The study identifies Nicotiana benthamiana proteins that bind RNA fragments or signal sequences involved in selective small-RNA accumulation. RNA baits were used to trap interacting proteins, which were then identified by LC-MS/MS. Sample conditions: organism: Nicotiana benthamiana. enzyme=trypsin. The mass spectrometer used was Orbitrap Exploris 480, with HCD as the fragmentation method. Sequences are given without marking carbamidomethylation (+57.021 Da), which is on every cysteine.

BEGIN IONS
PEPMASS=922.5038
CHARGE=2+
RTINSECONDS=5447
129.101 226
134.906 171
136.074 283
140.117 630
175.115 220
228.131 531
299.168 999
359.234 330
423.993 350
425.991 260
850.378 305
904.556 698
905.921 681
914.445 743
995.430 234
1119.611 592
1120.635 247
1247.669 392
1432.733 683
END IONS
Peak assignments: immonium Y (136.074) | y1 (175.115) | b2 (228.131) | b3 (299.168) | y3 (359.234) | y9 (1119.611) | y10 (1247.669) | y12 (1432.733)
Suggested sequence: INAINAQYQEQLVALR
Confidence: 0.90
Alternatives: nothing close
Modifications: none
Chemical formula: C81H134N24O25
Theoretical neutral mass: 1842.9952 Da
Bonds covered: 7 of 15
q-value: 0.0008
Order taken from the database: I1-N2, N5-A6, Y8-V13, A14-L15